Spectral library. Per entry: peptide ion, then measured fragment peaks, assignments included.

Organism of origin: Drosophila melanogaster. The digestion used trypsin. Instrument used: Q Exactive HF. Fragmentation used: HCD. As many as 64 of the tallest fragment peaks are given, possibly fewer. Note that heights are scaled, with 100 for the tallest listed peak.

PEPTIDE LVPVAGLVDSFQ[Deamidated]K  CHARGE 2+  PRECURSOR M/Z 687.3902
107.274	3	?
110.072	5	?
120.081	2	Imm-F
127.087	5	?
129.103	5	y1-H2O
130.087	2	y1-NH3
143.118	2	?
147.113	4	y1
154.325	2	?
155.082	5	?
169.134	84	internal VP-CO
175.119	6	?
185.165	29	a2
197.129	42	internal VP
199.109	2	?
209.104	5	?
212.103	2	?
213.161	10	b2
215.139	2	?
227.103	5	?
258.145	2	y2-H2O
268.166	17	internal PVA
269.124	8	?
274.387	2	?
276.155	2	y2
284.124	2	?
290.161	2	?
302.762	4	?
325.188	7	internal PVAG
340.187	1	?
354.215	5	?
381.251	2	?
410.278	5	?
423.222	5	y3
437.249	1	?
438.271	6	internal PVAGL
477.238	1	?
494.274	8	?
510.255	15	y4
537.338	2	b6
540.264	5	?
581.311	17	y11++
625.285	15	y5
626.313	6	?
652.371	2	?
653.344	10	?
690.357	2	?
724.352	14	y6
738.398	2	?
739.399	5	?
819.390	2	?
837.433	7	y7
868.441	2	?
894.459	28	y8
921.456	5	?
923.460	4	?
947.484	2	y9-H2O
964.487	6	?
965.270	1	?
965.495	100	y9
1021.516	6	?
1022.510	12	?
1064.562	17	y10
1161.613	20	y11
Estimated confidence: 99%